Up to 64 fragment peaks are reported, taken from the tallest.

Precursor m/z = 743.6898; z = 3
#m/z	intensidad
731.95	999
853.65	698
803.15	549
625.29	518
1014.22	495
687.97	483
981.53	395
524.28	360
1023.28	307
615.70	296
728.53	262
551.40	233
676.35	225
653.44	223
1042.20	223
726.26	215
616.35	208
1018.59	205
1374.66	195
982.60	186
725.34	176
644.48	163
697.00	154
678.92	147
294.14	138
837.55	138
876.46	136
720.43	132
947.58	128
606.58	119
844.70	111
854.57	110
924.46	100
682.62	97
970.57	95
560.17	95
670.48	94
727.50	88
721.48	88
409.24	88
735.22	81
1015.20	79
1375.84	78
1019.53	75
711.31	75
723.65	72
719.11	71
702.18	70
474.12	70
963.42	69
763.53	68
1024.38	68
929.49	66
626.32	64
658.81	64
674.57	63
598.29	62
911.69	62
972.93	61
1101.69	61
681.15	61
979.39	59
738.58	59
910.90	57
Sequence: ALSGSEAM[Oxidation]IAATEGSVITDDFK, near certain
Elemental formula: C94H153N23O37S
Theoretical neutral mass: 2228.0518 Da
Mass error: -1.9 ppm
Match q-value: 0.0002
Observed mass: 2228.048 Da
Order not fixed by the main ion series: A1-L2, G4-A7, V16-I17
Interpreted peaks: y2 = 294.14; y3 = 409.24; y4 = 524.28; b12-H2O 2+ = 551.40; b12 2+ = 560.17; b7-H2O = 598.29; y11 2+ = 606.58; b7 = 616.35; y5 = 625.29; y5 iso1 = 626.32; b14-H2O 2+ = 644.48; b14 2+ = 653.44; b15-H2O 2+ = 687.97; b15 2+ = 697.00; y6-H2O = 720.43; b8 = 763.53; b17 2+ = 803.15; y7 = 837.55; b18-H2O 2+ = 844.70; b18 2+ = 853.65; b9 = 876.46; b19 2+ = 910.90; y8 = 924.46; b10-H2O = 929.49; b10 = 947.58; y9-H2O = 963.42; y19-H2O 2+ = 970.57; y19 2+ = 979.39; y9 = 981.53; y9 iso1 = 982.60; y20-H2O 2+ = 1014.22; b11 = 1018.59; b11 iso1 = 1019.53; y20 2+ = 1023.28; b21 2+ = 1042.20; b15-H2O = 1374.66; b15-H2O iso1 = 1375.84

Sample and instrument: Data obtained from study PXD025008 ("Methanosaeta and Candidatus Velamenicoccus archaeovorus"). Experimental condition: run type: fraction series; organism: Methanosaeta and Candidatus Velamenicoccus archaeovorus (enrichment culture); material: cells; medium: methanogenic medium with limonene as carbon source; extract: 10 000 S pellet (10kS cells); fraction: gel slice 01. Digestion protease: trypsin. Fragmentation by CID; spectra measured on LTQ Orbitrap Velos. Fragment masses are of low resolution, good to about 0.5 m/z.